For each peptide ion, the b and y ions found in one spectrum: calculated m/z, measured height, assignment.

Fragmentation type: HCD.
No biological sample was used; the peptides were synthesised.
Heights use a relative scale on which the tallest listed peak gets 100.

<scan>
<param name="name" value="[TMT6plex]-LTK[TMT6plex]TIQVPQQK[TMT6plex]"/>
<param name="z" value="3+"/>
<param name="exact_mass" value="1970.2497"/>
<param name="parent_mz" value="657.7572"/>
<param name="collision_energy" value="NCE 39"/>
<peak_list>
<ion mz="343.254" intensity="8.0" ann="b(1)"/>
<ion mz="365.226" intensity="11.0" ann="y(4)^2+"/>
<ion mz="376.276" intensity="21.0" ann="y(1)"/>
<ion mz="401.284" intensity="7.0" ann="b(3)^2+"/>
<ion mz="414.761" intensity="1.0" ann="y(5)^2+"/>
<ion mz="444.302" intensity="4.0" ann="b(2)"/>
<ion mz="451.807" intensity="27.0" ann="b(4)^2+"/>
<ion mz="504.334" intensity="25.0" ann="y(2)"/>
<ion mz="508.349" intensity="34.0" ann="b(5)^2+"/>
<ion mz="572.379" intensity="100.0" ann="b(6)^2+"/>
<ion mz="621.913" intensity="23.0" ann="b(7)^2+"/>
<ion mz="632.393" intensity="12.0" ann="y(3)"/>
<ion mz="729.446" intensity="77.0" ann="y(4)"/>
<ion mz="734.469" intensity="2.0" ann="b(9)^2+"/>
<ion mz="764.485" intensity="1.0" ann="y(9)^2+"/>
<ion mz="798.498" intensity="1.0" ann="b(10)^2+"/>
<ion mz="815.009" intensity="3.0" ann="y(10)^2+"/>
<ion mz="828.514" intensity="6.0" ann="y(5)"/>
<ion mz="902.608" intensity="5.0" ann="b(4)"/>
<ion mz="956.573" intensity="4.0" ann="y(6)"/>
<ion mz="1015.692" intensity="5.0" ann="b(5)"/>
<ion mz="1069.657" intensity="1.0" ann="y(7)"/>
<ion mz="1143.750" intensity="8.0" ann="b(6)"/>
<ion mz="1170.704" intensity="1.0" ann="y(8)"/>
<ion mz="1242.819" intensity="3.0" ann="b(7)"/>
</peak_list>
</scan>

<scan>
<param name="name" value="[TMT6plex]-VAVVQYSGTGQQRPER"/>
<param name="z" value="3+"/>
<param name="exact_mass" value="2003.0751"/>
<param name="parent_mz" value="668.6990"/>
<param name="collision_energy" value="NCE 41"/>
<peak_list>
<ion mz="175.119" intensity="47.0" ann="y(1)"/>
<ion mz="279.161" intensity="2.0" ann="y(4)^2+"/>
<ion mz="304.162" intensity="2.0" ann="y(2)"/>
<ion mz="329.239" intensity="30.0" ann="b(1)"/>
<ion mz="343.191" intensity="1.0" ann="y(5)^2+"/>
<ion mz="400.276" intensity="59.0" ann="b(2)"/>
<ion mz="401.214" intensity="33.0" ann="y(3)"/>
<ion mz="435.731" intensity="3.0" ann="y(7)^2+"/>
<ion mz="486.254" intensity="2.0" ann="y(8)^2+"/>
<ion mz="499.344" intensity="100.0" ann="b(3)"/>
<ion mz="514.765" intensity="3.0" ann="y(9)^2+"/>
<ion mz="557.315" intensity="1.0" ann="y(4)"/>
<ion mz="558.281" intensity="3.0" ann="y(10)^2+"/>
<ion mz="598.413" intensity="55.0" ann="b(4)"/>
<ion mz="639.813" intensity="3.0" ann="y(11)^2+"/>
<ion mz="703.842" intensity="4.0" ann="y(12)^2+"/>
<ion mz="726.471" intensity="30.0" ann="b(5)"/>
<ion mz="753.376" intensity="6.0" ann="y(13)^2+"/>
<ion mz="802.441" intensity="1.0" ann="b(13)^2+"/>
<ion mz="802.911" intensity="5.0" ann="y(14)^2+"/>
<ion mz="838.429" intensity="9.0" ann="y(15)^2+"/>
<ion mz="870.454" intensity="2.0" ann="y(7)"/>
<ion mz="889.534" intensity="3.0" ann="b(6)"/>
<ion mz="915.489" intensity="4.0" ann="b(15)^2+"/>
<ion mz="976.567" intensity="2.0" ann="b(7)"/>
<ion mz="1028.523" intensity="2.0" ann="y(9)"/>
<ion mz="1115.555" intensity="3.0" ann="y(10)"/>
<ion mz="1278.619" intensity="2.0" ann="y(11)"/>
<ion mz="1406.677" intensity="1.0" ann="y(12)"/>
</peak_list>
</scan>

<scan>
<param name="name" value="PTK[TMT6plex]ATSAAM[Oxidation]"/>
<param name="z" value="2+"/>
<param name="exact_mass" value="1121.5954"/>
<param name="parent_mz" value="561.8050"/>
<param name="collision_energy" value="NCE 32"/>
<peak_list>
<ion mz="166.053" intensity="100.0" ann="y(1)"/>
<ion mz="199.108" intensity="8.0" ann="b(2)"/>
<ion mz="237.090" intensity="70.0" ann="y(2)"/>
<ion mz="308.127" intensity="14.0" ann="y(3)"/>
<ion mz="314.205" intensity="27.0" ann="b(4)^2+"/>
<ion mz="364.729" intensity="11.0" ann="b(5)^2+"/>
<ion mz="395.159" intensity="10.0" ann="y(4)"/>
<ion mz="408.245" intensity="11.0" ann="b(6)^2+"/>
<ion mz="443.763" intensity="37.0" ann="b(7)^2+"/>
<ion mz="479.282" intensity="39.0" ann="b(8)^2+"/>
<ion mz="556.366" intensity="37.0" ann="b(3)"/>
<ion mz="627.403" intensity="41.0" ann="b(4)"/>
<ion mz="728.450" intensity="48.0" ann="b(5)"/>
<ion mz="815.482" intensity="47.0" ann="b(6)"/>
<ion mz="886.520" intensity="71.0" ann="b(7)"/>
<ion mz="924.502" intensity="11.0" ann="y(7)"/>
<ion mz="957.557" intensity="67.0" ann="b(8)"/>
<ion mz="1025.550" intensity="7.0" ann="y(8)"/>
</peak_list>
</scan>

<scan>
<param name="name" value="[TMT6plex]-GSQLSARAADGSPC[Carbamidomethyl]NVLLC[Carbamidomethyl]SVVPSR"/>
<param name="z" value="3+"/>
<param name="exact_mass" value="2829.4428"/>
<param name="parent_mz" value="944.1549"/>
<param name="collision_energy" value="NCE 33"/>
<peak_list>
<ion mz="175.119" intensity="5.0" ann="y(1)"/>
<ion mz="287.192" intensity="3.0" ann="b(1)"/>
<ion mz="359.204" intensity="13.0" ann="y(3)"/>
<ion mz="458.272" intensity="4.0" ann="y(4)"/>
<ion mz="465.272" intensity="5.0" ann="b(7)^2+"/>
<ion mz="502.282" intensity="3.0" ann="b(3)"/>
<ion mz="536.309" intensity="2.0" ann="b(9)^2+"/>
<ion mz="557.341" intensity="2.0" ann="y(5)"/>
<ion mz="593.823" intensity="100.0" ann="b(10)^2+"/>
<ion mz="615.366" intensity="3.0" ann="b(4)"/>
<ion mz="622.333" intensity="3.0" ann="b(11)^2+"/>
<ion mz="644.373" intensity="5.0" ann="y(6)"/>
<ion mz="665.849" intensity="10.0" ann="b(12)^2+"/>
<ion mz="750.887" intensity="2.0" ann="y(13)^2+"/>
<ion mz="773.435" intensity="1.0" ann="b(6)"/>
<ion mz="794.403" intensity="3.0" ann="y(14)^2+"/>
<ion mz="804.403" intensity="10.0" ann="y(7)"/>
<ion mz="851.412" intensity="12.0" ann="b(15)^2+"/>
<ion mz="900.947" intensity="16.0" ann="b(16)^2+"/>
<ion mz="917.487" intensity="10.0" ann="y(8)"/>
<ion mz="957.489" intensity="13.0" ann="b(17)^2+"/>
<ion mz="1014.031" intensity="5.0" ann="b(18)^2+"/>
<ion mz="1029.515" intensity="3.0" ann="y(19)^2+"/>
<ion mz="1030.571" intensity="10.0" ann="y(9)"/>
<ion mz="1094.046" intensity="2.0" ann="b(19)^2+"/>
<ion mz="1137.562" intensity="3.0" ann="b(20)^2+"/>
<ion mz="1186.638" intensity="2.0" ann="b(10)"/>
<ion mz="1187.096" intensity="3.0" ann="b(21)^2+"/>
<ion mz="1236.630" intensity="5.0" ann="b(22)^2+"/>
<ion mz="1243.683" intensity="3.0" ann="y(11)"/>
<ion mz="1272.636" intensity="2.0" ann="y(24)^2+"/>
<ion mz="1328.673" intensity="2.0" ann="b(24)^2+"/>
<ion mz="1330.691" intensity="2.0" ann="b(12)"/>
<ion mz="1500.766" intensity="3.0" ann="y(13)"/>
<ion mz="1644.820" intensity="9.0" ann="y(15)"/>
</peak_list>
</scan>

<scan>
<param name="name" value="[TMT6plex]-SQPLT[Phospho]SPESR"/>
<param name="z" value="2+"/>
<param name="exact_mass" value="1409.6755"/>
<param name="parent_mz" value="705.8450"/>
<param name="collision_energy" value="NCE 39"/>
<peak_list>
<ion mz="175.119" intensity="49.0" ann="y(1)"/>
<ion mz="262.151" intensity="96.0" ann="y(2)"/>
<ion mz="317.202" intensity="56.0" ann="b(1)"/>
<ion mz="391.194" intensity="2.0" ann="y(3)"/>
<ion mz="445.261" intensity="100.0" ann="b(2)"/>
<ion mz="488.246" intensity="21.0" ann="y(4)"/>
<ion mz="542.314" intensity="5.0" ann="b(3)"/>
<ion mz="575.278" intensity="27.0" ann="y(5)"/>
<ion mz="655.398" intensity="16.0" ann="b(4)"/>
</peak_list>
</scan>

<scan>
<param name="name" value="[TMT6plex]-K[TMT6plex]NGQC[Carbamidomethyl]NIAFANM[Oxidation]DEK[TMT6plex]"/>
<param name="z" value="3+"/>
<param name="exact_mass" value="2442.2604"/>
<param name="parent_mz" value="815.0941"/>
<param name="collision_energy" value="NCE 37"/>
<peak_list>
<ion mz="376.276" intensity="16.0" ann="y(1)"/>
<ion mz="379.750" intensity="2.0" ann="b(3)^2+"/>
<ion mz="443.779" intensity="5.0" ann="b(4)^2+"/>
<ion mz="505.318" intensity="24.0" ann="y(2)"/>
<ion mz="523.794" intensity="14.0" ann="b(5)^2+"/>
<ion mz="580.816" intensity="100.0" ann="b(6)^2+"/>
<ion mz="587.428" intensity="4.0" ann="b(1)"/>
<ion mz="620.345" intensity="15.0" ann="y(3)"/>
<ion mz="637.358" intensity="53.0" ann="b(7)^2+"/>
<ion mz="672.877" intensity="66.0" ann="b(8)^2+"/>
<ion mz="701.471" intensity="3.0" ann="b(2)"/>
<ion mz="746.411" intensity="21.0" ann="b(9)^2+"/>
<ion mz="758.492" intensity="1.0" ann="b(3)"/>
<ion mz="767.381" intensity="4.0" ann="y(4)"/>
<ion mz="781.929" intensity="12.0" ann="b(10)^2+"/>
<ion mz="838.951" intensity="6.0" ann="b(11)^2+"/>
<ion mz="881.424" intensity="6.0" ann="y(5)"/>
<ion mz="886.551" intensity="5.0" ann="b(4)"/>
<ion mz="952.461" intensity="6.0" ann="y(6)"/>
<ion mz="1034.503" intensity="2.0" ann="b(14)^2+"/>
<ion mz="1099.529" intensity="6.0" ann="y(7)"/>
<ion mz="1160.625" intensity="14.0" ann="b(6)"/>
<ion mz="1170.566" intensity="6.0" ann="y(8)"/>
<ion mz="1273.709" intensity="6.0" ann="b(7)"/>
<ion mz="1344.746" intensity="8.0" ann="b(8)"/>
<ion mz="1491.814" intensity="2.0" ann="b(9)"/>
<ion mz="1562.851" intensity="2.0" ann="b(10)"/>
</peak_list>
</scan>

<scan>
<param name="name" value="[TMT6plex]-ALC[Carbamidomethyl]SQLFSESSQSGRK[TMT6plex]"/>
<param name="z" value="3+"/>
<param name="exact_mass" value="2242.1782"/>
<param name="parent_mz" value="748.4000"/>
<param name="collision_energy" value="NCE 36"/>
<peak_list>
<ion mz="301.207" intensity="78.3" ann="b(1)"/>
<ion mz="338.719" intensity="6.5" ann="y(4)^2+"/>
<ion mz="376.276" intensity="63.0" ann="y(1)"/>
<ion mz="402.748" intensity="6.5" ann="y(5)^2+"/>
<ion mz="414.291" intensity="50.0" ann="b(2)"/>
<ion mz="446.264" intensity="8.7" ann="y(6)^2+"/>
<ion mz="489.780" intensity="60.9" ann="y(7)^2+"/>
<ion mz="554.301" intensity="6.5" ann="y(8)^2+"/>
<ion mz="574.322" intensity="41.3" ann="b(3)"/>
<ion mz="589.398" intensity="4.3" ann="y(3)"/>
<ion mz="597.817" intensity="19.6" ann="y(9)^2+"/>
<ion mz="661.354" intensity="26.1" ann="b(4)"/>
<ion mz="671.352" intensity="30.4" ann="y(10)^2+"/>
<ion mz="676.430" intensity="8.7" ann="y(4)"/>
<ion mz="727.894" intensity="30.4" ann="y(11)^2+"/>
<ion mz="789.413" intensity="100.0" ann="b(5)"/>
<ion mz="791.923" intensity="15.2" ann="y(12)^2+"/>
<ion mz="804.489" intensity="6.5" ann="y(5)"/>
<ion mz="835.439" intensity="41.3" ann="y(13)^2+"/>
<ion mz="891.521" intensity="15.2" ann="y(6)"/>
<ion mz="902.497" intensity="80.4" ann="b(6)"/>
<ion mz="915.454" intensity="69.6" ann="y(14)^2+"/>
<ion mz="934.462" intensity="19.6" ann="b(15)^2+"/>
<ion mz="971.996" intensity="60.9" ann="y(15)^2+"/>
<ion mz="978.553" intensity="32.6" ann="y(7)"/>
<ion mz="1049.565" intensity="32.6" ann="b(7)"/>
<ion mz="1107.596" intensity="17.4" ann="y(8)"/>
<ion mz="1136.597" intensity="13.0" ann="b(8)"/>
<ion mz="1194.628" intensity="56.5" ann="y(9)"/>
<ion mz="1265.640" intensity="19.6" ann="b(9)"/>
<ion mz="1341.696" intensity="56.5" ann="y(10)"/>
<ion mz="1352.672" intensity="4.3" ann="b(10)"/>
<ion mz="1439.704" intensity="4.3" ann="b(11)"/>
<ion mz="1454.780" intensity="17.4" ann="y(11)"/>
<ion mz="1567.762" intensity="4.3" ann="b(12)"/>
<ion mz="1669.871" intensity="6.5" ann="y(13)"/>
</peak_list>
</scan>

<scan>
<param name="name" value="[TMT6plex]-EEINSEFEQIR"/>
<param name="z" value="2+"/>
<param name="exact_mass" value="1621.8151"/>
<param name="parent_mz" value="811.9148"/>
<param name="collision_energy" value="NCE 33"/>
<peak_list>
<ion mz="175.119" intensity="93.0" ann="y(1)"/>
<ion mz="288.203" intensity="11.0" ann="y(2)"/>
<ion mz="359.213" intensity="78.0" ann="b(1)"/>
<ion mz="416.262" intensity="64.0" ann="y(3)"/>
<ion mz="488.255" intensity="97.0" ann="b(2)"/>
<ion mz="545.304" intensity="9.0" ann="y(4)"/>
<ion mz="601.339" intensity="48.0" ann="b(3)"/>
<ion mz="692.373" intensity="56.0" ann="y(5)"/>
<ion mz="715.382" intensity="38.0" ann="b(4)"/>
<ion mz="802.414" intensity="35.0" ann="b(5)"/>
<ion mz="821.415" intensity="14.0" ann="y(6)"/>
<ion mz="908.447" intensity="21.0" ann="y(7)"/>
<ion mz="931.457" intensity="100.0" ann="b(6)"/>
<ion mz="1022.490" intensity="42.0" ann="y(8)"/>
<ion mz="1078.525" intensity="30.0" ann="b(7)"/>
<ion mz="1135.574" intensity="43.0" ann="y(9)"/>
<ion mz="1207.568" intensity="50.0" ann="b(8)"/>
<ion mz="1264.617" intensity="43.0" ann="y(10)"/>
<ion mz="1335.627" intensity="31.0" ann="b(9)"/>
<ion mz="1448.711" intensity="20.0" ann="b(10)"/>
</peak_list>
</scan>

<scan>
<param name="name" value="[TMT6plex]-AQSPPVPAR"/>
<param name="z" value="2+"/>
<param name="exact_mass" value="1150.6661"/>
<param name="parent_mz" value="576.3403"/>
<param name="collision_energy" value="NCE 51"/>
<peak_list>
<ion mz="175.119" intensity="70.0" ann="y(1)"/>
<ion mz="246.156" intensity="3.0" ann="y(2)"/>
<ion mz="301.207" intensity="51.0" ann="b(1)"/>
<ion mz="343.209" intensity="28.0" ann="y(3)"/>
<ion mz="429.266" intensity="61.0" ann="b(2)"/>
<ion mz="442.277" intensity="3.0" ann="y(4)"/>
<ion mz="516.298" intensity="100.0" ann="b(3)"/>
<ion mz="539.330" intensity="10.0" ann="y(5)"/>
<ion mz="613.351" intensity="4.0" ann="b(4)"/>
<ion mz="636.383" intensity="20.0" ann="y(6)"/>
<ion mz="710.403" intensity="2.0" ann="b(5)"/>
<ion mz="723.415" intensity="5.0" ann="y(7)"/>
<ion mz="809.472" intensity="2.0" ann="b(6)"/>
<ion mz="851.473" intensity="2.0" ann="y(8)"/>
</peak_list>
</scan>

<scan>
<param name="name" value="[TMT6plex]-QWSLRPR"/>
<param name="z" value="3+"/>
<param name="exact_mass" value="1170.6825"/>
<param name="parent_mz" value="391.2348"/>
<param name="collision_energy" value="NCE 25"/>
<peak_list>
<ion mz="136.589" intensity="9.6" ann="y(2)^2+"/>
<ion mz="175.119" intensity="64.4" ann="y(1)"/>
<ion mz="271.182" intensity="23.3" ann="y(4)^2+"/>
<ion mz="272.172" intensity="94.5" ann="y(2)"/>
<ion mz="314.698" intensity="6.8" ann="y(5)^2+"/>
<ion mz="358.229" intensity="100.0" ann="b(1)"/>
<ion mz="407.738" intensity="34.3" ann="y(6)^2+"/>
<ion mz="428.273" intensity="8.2" ann="y(3)"/>
<ion mz="450.766" intensity="50.7" ann="b(5)^2+"/>
<ion mz="499.293" intensity="43.8" ann="b(6)^2+"/>
<ion mz="544.308" intensity="63.0" ann="b(2)"/>
<ion mz="628.389" intensity="8.2" ann="y(5)"/>
<ion mz="631.340" intensity="79.4" ann="b(3)"/>
<ion mz="744.424" intensity="13.7" ann="b(4)"/>
<ion mz="814.468" intensity="12.3" ann="y(6)"/>
</peak_list>
</scan>

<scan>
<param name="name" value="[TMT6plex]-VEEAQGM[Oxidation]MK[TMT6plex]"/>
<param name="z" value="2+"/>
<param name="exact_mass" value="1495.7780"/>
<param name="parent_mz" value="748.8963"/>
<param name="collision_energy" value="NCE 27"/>
<peak_list>
<ion mz="329.239" intensity="100.0" ann="b(1)"/>
<ion mz="376.276" intensity="55.6" ann="y(1)"/>
<ion mz="458.281" intensity="77.8" ann="b(2)"/>
<ion mz="507.316" intensity="33.3" ann="y(2)"/>
<ion mz="587.324" intensity="88.9" ann="b(3)"/>
<ion mz="658.361" intensity="44.4" ann="b(4)"/>
<ion mz="711.373" intensity="55.6" ann="y(4)"/>
<ion mz="786.419" intensity="55.6" ann="b(5)"/>
<ion mz="839.432" intensity="33.3" ann="y(5)"/>
<ion mz="843.441" intensity="22.2" ann="b(6)"/>
<ion mz="910.469" intensity="44.4" ann="y(6)"/>
<ion mz="1039.511" intensity="22.2" ann="y(7)"/>
<ion mz="1121.517" intensity="11.1" ann="b(8)"/>
<ion mz="1168.554" intensity="44.4" ann="y(8)"/>
</peak_list>
</scan>

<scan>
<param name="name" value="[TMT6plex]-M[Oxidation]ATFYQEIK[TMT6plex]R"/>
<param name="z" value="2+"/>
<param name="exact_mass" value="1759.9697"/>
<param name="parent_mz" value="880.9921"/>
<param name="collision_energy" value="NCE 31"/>
<peak_list>
<ion mz="175.119" intensity="100.0" ann="y(1)"/>
<ion mz="377.206" intensity="55.0" ann="b(1)"/>
<ion mz="448.243" intensity="26.0" ann="b(2)"/>
<ion mz="532.377" intensity="26.0" ann="y(2)"/>
<ion mz="549.290" intensity="27.0" ann="b(3)"/>
<ion mz="606.851" intensity="30.0" ann="y(7)^2+"/>
<ion mz="645.461" intensity="86.0" ann="y(3)"/>
<ion mz="657.374" intensity="13.0" ann="y(8)^2+"/>
<ion mz="692.893" intensity="23.0" ann="y(9)^2+"/>
<ion mz="696.359" intensity="15.0" ann="b(4)"/>
<ion mz="774.503" intensity="18.0" ann="y(4)"/>
<ion mz="793.936" intensity="23.0" ann="b(9)^2+"/>
<ion mz="902.562" intensity="33.0" ann="y(5)"/>
<ion mz="1065.625" intensity="66.0" ann="y(6)"/>
<ion mz="1116.523" intensity="31.0" ann="b(7)"/>
<ion mz="1212.694" intensity="81.0" ann="y(7)"/>
<ion mz="1229.607" intensity="15.0" ann="b(8)"/>
<ion mz="1313.741" intensity="68.0" ann="y(8)"/>
<ion mz="1384.779" intensity="80.0" ann="y(9)"/>
<ion mz="1586.865" intensity="18.0" ann="b(9)"/>
</peak_list>
</scan>

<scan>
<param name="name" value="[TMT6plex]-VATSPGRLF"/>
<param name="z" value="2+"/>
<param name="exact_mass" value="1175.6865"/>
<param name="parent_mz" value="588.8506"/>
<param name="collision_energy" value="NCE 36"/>
<peak_list>
<ion mz="166.086" intensity="3.0" ann="y(1)"/>
<ion mz="279.170" intensity="3.0" ann="y(2)"/>
<ion mz="329.239" intensity="12.0" ann="b(1)"/>
<ion mz="400.276" intensity="7.0" ann="b(2)"/>
<ion mz="449.769" intensity="26.0" ann="b(7)^2+"/>
<ion mz="501.323" intensity="9.0" ann="b(3)"/>
<ion mz="506.311" intensity="3.0" ann="b(8)^2+"/>
<ion mz="588.355" intensity="34.0" ann="b(4)"/>
<ion mz="589.346" intensity="100.0" ann="y(5)"/>
<ion mz="676.378" intensity="5.0" ann="y(6)"/>
<ion mz="742.430" intensity="6.0" ann="b(6)"/>
<ion mz="777.425" intensity="8.0" ann="y(7)"/>
<ion mz="848.462" intensity="26.0" ann="y(8)"/>
</peak_list>
</scan>

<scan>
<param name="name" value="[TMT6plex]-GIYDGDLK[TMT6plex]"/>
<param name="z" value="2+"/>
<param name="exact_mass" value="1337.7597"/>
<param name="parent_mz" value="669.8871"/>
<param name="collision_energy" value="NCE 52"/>
<peak_list>
<ion mz="287.192" intensity="100.0" ann="b(1)"/>
<ion mz="376.276" intensity="17.0" ann="y(1)"/>
<ion mz="400.276" intensity="21.0" ann="b(2)"/>
<ion mz="489.360" intensity="12.0" ann="y(2)"/>
<ion mz="563.339" intensity="4.0" ann="b(3)"/>
<ion mz="661.408" intensity="2.0" ann="y(4)"/>
<ion mz="678.366" intensity="8.0" ann="b(4)"/>
<ion mz="850.414" intensity="5.0" ann="b(6)"/>
</peak_list>
</scan>